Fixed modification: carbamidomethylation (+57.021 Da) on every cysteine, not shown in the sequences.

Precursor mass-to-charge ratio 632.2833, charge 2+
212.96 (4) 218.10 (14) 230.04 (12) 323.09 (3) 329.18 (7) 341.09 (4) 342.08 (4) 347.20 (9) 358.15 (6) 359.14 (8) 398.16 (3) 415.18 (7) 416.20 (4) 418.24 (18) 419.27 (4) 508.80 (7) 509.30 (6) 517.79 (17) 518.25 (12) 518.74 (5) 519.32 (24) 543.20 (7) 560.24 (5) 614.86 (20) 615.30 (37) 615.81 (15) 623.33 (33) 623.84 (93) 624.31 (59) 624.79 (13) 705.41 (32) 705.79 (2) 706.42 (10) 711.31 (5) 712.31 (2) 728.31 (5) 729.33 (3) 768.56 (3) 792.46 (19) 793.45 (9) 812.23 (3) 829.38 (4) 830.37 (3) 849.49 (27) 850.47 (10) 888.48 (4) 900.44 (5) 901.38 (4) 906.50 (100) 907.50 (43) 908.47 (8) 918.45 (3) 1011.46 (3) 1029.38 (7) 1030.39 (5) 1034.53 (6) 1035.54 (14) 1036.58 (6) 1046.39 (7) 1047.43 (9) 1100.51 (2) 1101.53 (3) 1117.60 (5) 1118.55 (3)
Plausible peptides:
  DNQGGSWTAEAK - confident, 99%
Mods: none
Calculated monoisotopic mass: 1262.5527 Da
Cleavages seen: 10 of 11
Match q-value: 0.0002
Neutral mass: 1262.552 Da
Peaks accounted for:
y9	906.50
y9 M+1	907.50
p-18^2	623.33
y6	705.41
y8	849.49
y5	519.32
y7	792.46
y4	418.24
y10^2	517.79
y2	218.10
b2	230.04
y8 M+1	850.47
y3	347.20
y7 M+1	793.45
y3-18	329.18
b10-17	1029.38
b10	1046.39
b4	415.18
y10	1034.53
b3	358.15
b7-17	728.31
b10-17 M+1	1030.39
b9-17	900.44
b11	1117.60
b3-17	341.09
y9-18	888.48
b8-17	829.38
y4 M+1	419.27
b4-17	398.16
b11 M+1	1118.55
b11-17	1100.51

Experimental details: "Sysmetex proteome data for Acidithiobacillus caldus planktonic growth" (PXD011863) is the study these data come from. The sample comes from Acidithiobacillus caldus. Recorded for this sample: material: planktonic cells. Peptides were generated by digestion with trypsin. The mass spectrometer was LTQ Orbitrap Elite. Fragment m/z values are accurate only to about 0.5.